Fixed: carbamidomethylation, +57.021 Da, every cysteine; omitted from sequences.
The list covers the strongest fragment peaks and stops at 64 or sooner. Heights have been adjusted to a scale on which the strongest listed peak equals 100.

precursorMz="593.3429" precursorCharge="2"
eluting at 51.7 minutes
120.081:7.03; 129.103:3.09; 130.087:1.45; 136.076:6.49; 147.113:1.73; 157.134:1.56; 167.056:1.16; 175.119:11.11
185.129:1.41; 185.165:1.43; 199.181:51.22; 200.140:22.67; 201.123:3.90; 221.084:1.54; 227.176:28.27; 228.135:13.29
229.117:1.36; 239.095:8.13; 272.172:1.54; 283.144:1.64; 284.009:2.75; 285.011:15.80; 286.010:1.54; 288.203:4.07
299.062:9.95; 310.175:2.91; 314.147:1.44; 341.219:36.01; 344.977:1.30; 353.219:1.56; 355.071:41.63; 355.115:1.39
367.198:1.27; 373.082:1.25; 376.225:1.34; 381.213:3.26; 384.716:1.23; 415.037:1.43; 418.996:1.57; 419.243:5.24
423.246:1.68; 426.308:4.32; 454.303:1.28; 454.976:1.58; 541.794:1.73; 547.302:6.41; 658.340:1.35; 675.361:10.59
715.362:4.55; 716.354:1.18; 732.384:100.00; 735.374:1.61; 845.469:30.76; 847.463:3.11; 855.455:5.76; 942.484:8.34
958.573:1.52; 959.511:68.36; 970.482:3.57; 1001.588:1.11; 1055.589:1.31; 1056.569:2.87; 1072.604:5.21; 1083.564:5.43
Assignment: LLNIGQQMLR (0.99)
PTMs: none
Monoisotopic mass: 1184.6700 Da
Precursor error: +1.1 ppm
Matched intensity: 71%
Bonds covered: 9 of 9
Ions assigned:
120.081:7.03 [unassigned]; 129.103:3.09 [unassigned]; 130.087:1.45 [unassigned]; 136.076:6.49 [unassigned]; 147.113:1.73 [unassigned]; 157.134:1.56 [unassigned]; 167.056:1.16 [unassigned]; 175.119:11.11 [y1]
185.129:1.41 [unassigned]; 185.165:1.43 [unassigned]; 199.181:51.22 [a2]; 200.140:22.67 [int. LN-CO]; 201.123:3.90 [unassigned]; 221.084:1.54 [unassigned]; 227.176:28.27 [b2]; 228.135:13.29 [int. LN]
229.117:1.36 [unassigned]; 239.095:8.13 [unassigned]; 272.172:1.54 [unassigned]; 283.144:1.64 [unassigned]; 284.009:2.75 [unassigned]; 285.011:15.80 [unassigned]; 286.010:1.54 [unassigned]; 288.203:4.07 [y2]
299.062:9.95 [unassigned]; 310.175:2.91 [unassigned]; 314.147:1.44 [int. GQQ]; 341.219:36.01 [b3]; 344.977:1.30 [unassigned]; 353.219:1.56 [unassigned]; 355.071:41.63 [unassigned]; 355.115:1.39 [unassigned]
367.198:1.27 [unassigned]; 373.082:1.25 [unassigned]; 376.225:1.34 [unassigned]; 381.213:3.26 [unassigned]; 384.716:1.23 [unassigned]; 415.037:1.43 [unassigned]; 418.996:1.57 [unassigned]; 419.243:5.24 [y3]
423.246:1.68 [unassigned]; 426.308:4.32 [a4]; 454.303:1.28 [b4]; 454.976:1.58 [unassigned]; 541.794:1.73 [unassigned]; 547.302:6.41 [y4]; 658.340:1.35 [y5-NH3]; 675.361:10.59 [y5]
715.362:4.55 [y6-NH3]; 716.354:1.18 [unassigned]; 732.384:100.00 [y6]; 735.374:1.61 [unassigned]; 845.469:30.76 [y7]; 847.463:3.11 [unassigned]; 855.455:5.76 [unassigned]; 942.484:8.34 [y8-NH3]
958.573:1.52 [unassigned]; 959.511:68.36 [y8]; 970.482:3.57 [unassigned]; 1001.588:1.11 [unassigned]; 1055.589:1.31 [unassigned]; 1056.569:2.87 [unassigned]; 1072.604:5.21 [y9]; 1083.564:5.43 [unassigned]

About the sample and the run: Sample from Homo sapiens. The peptide ions were fragmented by HCD.